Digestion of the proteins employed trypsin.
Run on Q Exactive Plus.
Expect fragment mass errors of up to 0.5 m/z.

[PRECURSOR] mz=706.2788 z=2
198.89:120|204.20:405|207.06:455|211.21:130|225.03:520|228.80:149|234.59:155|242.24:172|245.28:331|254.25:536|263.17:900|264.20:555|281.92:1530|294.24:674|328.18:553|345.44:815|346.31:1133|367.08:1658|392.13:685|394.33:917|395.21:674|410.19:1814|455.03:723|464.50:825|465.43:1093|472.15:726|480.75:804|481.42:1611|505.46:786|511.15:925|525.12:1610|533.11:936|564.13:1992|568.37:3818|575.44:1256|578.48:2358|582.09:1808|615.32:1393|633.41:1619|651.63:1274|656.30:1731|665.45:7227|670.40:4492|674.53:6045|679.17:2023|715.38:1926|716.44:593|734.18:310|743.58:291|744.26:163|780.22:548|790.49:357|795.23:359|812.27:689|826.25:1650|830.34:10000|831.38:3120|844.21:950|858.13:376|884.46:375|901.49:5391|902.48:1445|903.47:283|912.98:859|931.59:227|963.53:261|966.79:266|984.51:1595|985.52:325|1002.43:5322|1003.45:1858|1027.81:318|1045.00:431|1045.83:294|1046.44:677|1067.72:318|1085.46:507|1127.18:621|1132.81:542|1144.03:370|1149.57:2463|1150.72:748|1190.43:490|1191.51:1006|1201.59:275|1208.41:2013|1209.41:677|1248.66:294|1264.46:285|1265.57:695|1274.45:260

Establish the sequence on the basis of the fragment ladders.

Precursor: m/z 706.2788; charge: 2+; neutral mass: 1410.543 Da.

The y ladder begins at 19.018 (water plus a proton) and is read from the C-terminus:
y2 204.20: +185.18 = a gap that fits A + N, or G + K/Q (order open)
y3 367.08: +162.88 = Y
y4 481.42: +114.34 = N
y5 568.37: +86.95 = S
y6 715.38: +147.01 = F
y7 830.34: +114.96 = D
y8 901.49: +71.15 = A
y9 1002.43: +100.94 = T
y10 1149.57: +147.14 = tentatively F, or M(+15.99)
y11 1264.46: +114.89 = D
Last y ion to MH+: 147.09 = tentatively F, or M(+15.99)

Reading from the N-terminal end, the b series starts at a proton (1.007):
b2 263.17: +262.16 = a gap that fits D + F, or D + M(+15.99), or M + M, or V + Y (order open)
b3 410.19: +147.02 = tentatively F, or M(+15.99)
b4 511.15: +100.96 = T
b5 582.09: +70.94 = A
b7 844.21: +262.12 = a gap that fits D + F, or D + M(+15.99), or M + M, or V + Y (order open)
b? 1208.41: +364.20 = residues left unassigned
b? 1265.57: +57.16 = G
From the end of the b ladder to the whole peptide (MH+, less water): 127.97 = K/Q

Partial sequence: [147.09 Da]D[147.02 Da]TADFSNYG(K/Q).

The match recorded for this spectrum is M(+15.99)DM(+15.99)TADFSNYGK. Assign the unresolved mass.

Gap 147.09 -> M(+15.99) (147.035)
Gap 147.02 -> M(+15.99) (147.035)
Calculated mass 1410.543 Da; observed 1410.543 Da.

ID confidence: 99%
Identified fragments: 204.20 (y2) | 367.08 (y3) | 481.42 (y4) | 568.37 (y5) | 715.38 (y6) | 830.34 (y7) | 901.49 (y8) | 1002.43 (y9) | 1149.57 (y10) | 575.44 (y10++) | 1264.46 (y11) | 263.17 (b2) | 410.19 (b3) | 511.15 (b4) | 582.09 (b5) | 844.21 (b7) | 1208.41 (b10) | 1265.57 (b11) | 812.27 (y7-H2O) | 884.46 (y8-NH3) | 984.51 (y9-H2O) | 245.28 (b2-H2O) | 392.13 (b3-H2O) | 564.13 (b5-H2O) | 679.17 (b6-H2O) | 826.25 (b7-H2O) | 1190.43 (b10-H2O) | 1191.51 (b10-NH3) | 716.44 (y6 isotope) | 831.38 (y7 isotope) | 902.48 (y8 isotope) | 1003.45 (y9 isotope) | 1150.72 (y10 isotope) | 1209.41 (b10 isotope)